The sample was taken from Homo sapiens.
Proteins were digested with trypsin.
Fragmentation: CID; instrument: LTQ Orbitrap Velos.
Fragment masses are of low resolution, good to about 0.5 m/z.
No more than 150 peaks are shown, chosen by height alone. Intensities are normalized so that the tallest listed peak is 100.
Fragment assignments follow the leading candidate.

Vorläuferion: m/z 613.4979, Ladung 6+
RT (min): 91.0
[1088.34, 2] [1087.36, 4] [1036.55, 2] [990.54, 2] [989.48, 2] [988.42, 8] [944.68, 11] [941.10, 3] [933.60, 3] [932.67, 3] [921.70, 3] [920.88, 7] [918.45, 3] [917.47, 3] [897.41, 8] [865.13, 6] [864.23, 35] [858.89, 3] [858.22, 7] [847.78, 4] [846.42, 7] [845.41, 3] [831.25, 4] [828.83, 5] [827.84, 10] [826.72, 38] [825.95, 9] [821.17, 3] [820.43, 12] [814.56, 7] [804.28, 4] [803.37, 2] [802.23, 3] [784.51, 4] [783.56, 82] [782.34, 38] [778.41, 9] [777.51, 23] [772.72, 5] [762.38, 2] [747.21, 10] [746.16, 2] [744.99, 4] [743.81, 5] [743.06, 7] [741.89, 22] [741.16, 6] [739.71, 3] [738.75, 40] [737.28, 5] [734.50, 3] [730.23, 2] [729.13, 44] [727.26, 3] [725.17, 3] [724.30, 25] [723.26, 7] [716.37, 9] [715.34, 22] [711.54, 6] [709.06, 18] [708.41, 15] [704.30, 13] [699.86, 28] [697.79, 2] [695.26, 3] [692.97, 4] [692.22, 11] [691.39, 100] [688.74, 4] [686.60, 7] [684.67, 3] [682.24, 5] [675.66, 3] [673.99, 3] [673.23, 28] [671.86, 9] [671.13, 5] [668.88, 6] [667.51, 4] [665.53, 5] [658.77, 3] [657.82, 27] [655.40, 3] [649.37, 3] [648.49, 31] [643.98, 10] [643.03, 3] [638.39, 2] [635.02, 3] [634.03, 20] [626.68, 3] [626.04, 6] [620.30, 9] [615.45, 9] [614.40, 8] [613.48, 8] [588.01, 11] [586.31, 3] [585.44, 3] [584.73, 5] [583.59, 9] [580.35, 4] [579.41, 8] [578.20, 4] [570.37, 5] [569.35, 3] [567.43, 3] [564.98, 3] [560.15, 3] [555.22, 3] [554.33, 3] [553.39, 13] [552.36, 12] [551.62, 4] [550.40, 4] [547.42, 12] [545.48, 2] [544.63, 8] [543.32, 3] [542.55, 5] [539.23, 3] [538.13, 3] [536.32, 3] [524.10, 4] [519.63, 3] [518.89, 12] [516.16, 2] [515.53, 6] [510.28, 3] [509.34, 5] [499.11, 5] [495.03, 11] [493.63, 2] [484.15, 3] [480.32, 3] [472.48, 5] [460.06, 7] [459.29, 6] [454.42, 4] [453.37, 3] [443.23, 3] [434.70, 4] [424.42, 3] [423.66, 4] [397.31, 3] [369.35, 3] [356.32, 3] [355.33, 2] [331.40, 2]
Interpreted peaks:
mz,ion
634.03,y17^3
691.39,y19^3 +TA
729.13,y20^3 +L
783.56,y21^3 +Y
864.23,y23^3 +LE
552.36,b7
715.34,b8 +Y
846.42,b9 +M
495.03,y8^2 or b11^2
988.42,b11 or y8
716.37,b8 iso1
Match: VGAGAPVYMAAVLEYLTAEILELAGNAARDNKKTR (firm)
Modifications: none
Elemental formula: C162H267N45O50S
Theoretical neutral mass: 3674.9454 Da
Mass error: -0.5 ppm
Share of listed intensity explained: 27%
Cleavages seen: 8 of 34
Measured neutral mass: 3674.944 Da
Stretches of unproven order: V1-V7, A10-V12, L13-E14, T17-A18, E19-R35